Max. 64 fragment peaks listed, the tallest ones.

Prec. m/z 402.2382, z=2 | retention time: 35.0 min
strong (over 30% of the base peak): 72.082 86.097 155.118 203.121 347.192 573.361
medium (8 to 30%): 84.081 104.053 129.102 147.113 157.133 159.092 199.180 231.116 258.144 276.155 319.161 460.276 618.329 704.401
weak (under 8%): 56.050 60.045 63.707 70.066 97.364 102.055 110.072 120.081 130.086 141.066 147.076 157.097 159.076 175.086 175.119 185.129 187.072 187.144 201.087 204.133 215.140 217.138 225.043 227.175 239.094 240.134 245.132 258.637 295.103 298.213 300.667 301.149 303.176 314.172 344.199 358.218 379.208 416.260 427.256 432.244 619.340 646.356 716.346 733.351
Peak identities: 147.113 y1 +K; 276.155 y2 +E; 347.192 y3 +A; 460.276 y4 +I; 573.361 y5 +L; 704.401 y6 +M; 231.116 b2 +VM; 344.199 b3 +L; 129.102 y1-H2O; 130.086 y1-NH3; 258.144 y2-H2O; 203.121 a2; 157.133 int. IA-CO; 185.129 int. IA; 199.180 int. LI-CO; 201.087 int. AE; 217.138 int. ML-CO; 227.175 int. LI; 245.132 int. ML; 298.213 int. LIA; 314.172 int. IAE; 358.218 int. MLI; 427.256 int. LIAE; 72.082 V immonium; 84.081 K-NH3 immonium; 86.097 L/I immonium; 102.055 E immonium; 104.053 M immonium
Best match: VMLIAEK, 99%
Molecular formula: C36H66N8O10S
Calculated mass: 802.4623 Da
Error: -0.5 ppm
Bonds covered: 6 of 6
Protein's organism: Paracoccus denitrificans
Measured neutral mass: 802.462 Da
Stretches of unproven order: none

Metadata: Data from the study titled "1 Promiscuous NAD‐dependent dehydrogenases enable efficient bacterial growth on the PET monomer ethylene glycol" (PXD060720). The origin of the sample is Paracoccus denitrificans SD1. Recorded for this sample: material: cells. Protease: trypsin. Acquisition: HCD on Orbitrap Exploris 480.